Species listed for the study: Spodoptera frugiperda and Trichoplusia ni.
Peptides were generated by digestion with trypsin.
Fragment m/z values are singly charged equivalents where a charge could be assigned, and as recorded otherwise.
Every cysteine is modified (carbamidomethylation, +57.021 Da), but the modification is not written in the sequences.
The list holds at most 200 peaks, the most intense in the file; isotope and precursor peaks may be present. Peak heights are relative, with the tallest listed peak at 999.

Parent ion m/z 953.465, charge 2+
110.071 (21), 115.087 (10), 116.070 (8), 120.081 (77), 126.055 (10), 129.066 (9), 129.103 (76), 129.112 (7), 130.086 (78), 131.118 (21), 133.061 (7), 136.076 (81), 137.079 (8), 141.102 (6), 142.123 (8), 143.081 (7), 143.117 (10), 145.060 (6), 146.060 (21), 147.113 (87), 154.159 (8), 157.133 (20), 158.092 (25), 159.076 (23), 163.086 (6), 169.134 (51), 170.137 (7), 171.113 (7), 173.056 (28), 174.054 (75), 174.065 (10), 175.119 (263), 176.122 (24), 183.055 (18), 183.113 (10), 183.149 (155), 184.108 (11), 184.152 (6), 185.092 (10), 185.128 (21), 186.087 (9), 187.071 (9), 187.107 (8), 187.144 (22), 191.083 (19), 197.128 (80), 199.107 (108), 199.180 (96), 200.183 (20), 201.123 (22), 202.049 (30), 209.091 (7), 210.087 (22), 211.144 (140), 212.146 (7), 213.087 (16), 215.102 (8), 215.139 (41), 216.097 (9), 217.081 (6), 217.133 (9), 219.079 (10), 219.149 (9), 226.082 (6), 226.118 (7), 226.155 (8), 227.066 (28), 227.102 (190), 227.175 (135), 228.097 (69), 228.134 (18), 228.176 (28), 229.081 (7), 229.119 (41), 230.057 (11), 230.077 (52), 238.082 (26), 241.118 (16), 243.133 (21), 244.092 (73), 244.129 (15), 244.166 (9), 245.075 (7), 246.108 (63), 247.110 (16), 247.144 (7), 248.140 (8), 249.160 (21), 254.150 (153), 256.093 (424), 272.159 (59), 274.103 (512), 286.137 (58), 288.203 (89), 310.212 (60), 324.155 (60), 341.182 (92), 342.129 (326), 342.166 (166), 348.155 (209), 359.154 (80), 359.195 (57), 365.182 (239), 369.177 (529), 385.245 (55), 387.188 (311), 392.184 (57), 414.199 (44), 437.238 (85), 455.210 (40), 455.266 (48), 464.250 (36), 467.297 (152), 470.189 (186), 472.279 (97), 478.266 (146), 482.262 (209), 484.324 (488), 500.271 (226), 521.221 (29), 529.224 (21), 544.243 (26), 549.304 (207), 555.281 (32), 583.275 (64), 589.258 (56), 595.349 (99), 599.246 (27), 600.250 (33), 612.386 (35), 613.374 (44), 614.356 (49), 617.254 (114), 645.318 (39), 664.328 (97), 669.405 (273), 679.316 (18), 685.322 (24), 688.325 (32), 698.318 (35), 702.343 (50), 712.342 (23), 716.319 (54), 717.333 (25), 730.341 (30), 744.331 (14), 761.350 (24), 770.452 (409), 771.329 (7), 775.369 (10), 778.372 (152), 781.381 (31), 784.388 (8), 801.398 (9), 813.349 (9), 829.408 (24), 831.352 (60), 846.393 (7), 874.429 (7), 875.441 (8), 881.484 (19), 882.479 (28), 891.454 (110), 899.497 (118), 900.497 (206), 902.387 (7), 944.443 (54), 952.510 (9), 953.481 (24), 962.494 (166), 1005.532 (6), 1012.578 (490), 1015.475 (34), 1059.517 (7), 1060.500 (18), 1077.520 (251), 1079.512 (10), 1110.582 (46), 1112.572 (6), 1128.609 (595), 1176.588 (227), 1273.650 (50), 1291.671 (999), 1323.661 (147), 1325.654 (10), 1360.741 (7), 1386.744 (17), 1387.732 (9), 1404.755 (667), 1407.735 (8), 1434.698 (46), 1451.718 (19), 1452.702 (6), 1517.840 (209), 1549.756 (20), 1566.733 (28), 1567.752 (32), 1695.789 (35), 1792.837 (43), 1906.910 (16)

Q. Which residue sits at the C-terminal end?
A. Lysine [K].

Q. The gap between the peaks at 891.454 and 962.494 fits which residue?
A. For a gap of 71.040, the match is alanine (A), with residue mass 71.037.

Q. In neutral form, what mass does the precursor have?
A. 1904.915 Da, where the mass equals 2 times (m/z − 1.00728).

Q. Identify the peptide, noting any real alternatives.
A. LPEDQFVDALNDALW(+31.99)K (90%)

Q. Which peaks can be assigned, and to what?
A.
120.081: imm(F)
129.103: y_1-H2O
130.086: y_1-NH3
147.113: y_1
183.149: a_2
184.152: a_2 isotope
211.144: b_2
212.146: b_2 isotope
286.137: internal VDA
342.129: internal PED
348.155: y_2-NH3
365.182: y_2
414.199: internal DALN
455.210: b_4
470.189: internal PEDQ
478.266: y_3
549.304: y_4
555.281: a_5
583.275: b_5
617.254: internal PEDQF
664.328: y_5
702.343: a_6
730.341: b_6
761.350: y_6-NH3
775.369: y_13-NH3++
778.372: y_6
829.408: b_7
874.429: y_7-NH3
891.454: y_7
944.443: b_8
962.494: y_8
1015.475: b_9
1059.517: y_9-H2O
1060.500: y_9-NH3
1077.520: y_9
1176.588: y_10
1323.661: y_11
1434.698: y_12-NH3
1451.718: y_12
1566.733: y_13
1695.789: y_14
1792.837: y_15

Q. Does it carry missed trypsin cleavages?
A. None were missed.

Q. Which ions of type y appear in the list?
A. y1, y2, y3, y4, y5, y6, y7, y8, y9, y10, y11, y12, y13, y14 and y15.

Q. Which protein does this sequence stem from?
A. Ubiquinone biosynthesis monooxygenase COQ6, mitochondrial (LOC118275295, A0A9R0DD71, Spodoptera frugiperda), residues 292 to 307 (not unique: other genes encoding it, 2).

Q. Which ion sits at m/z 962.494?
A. The peak at m/z 962.494 belongs to y_8, i.e. the last 8 residues (ALNDALWK), charge 1+.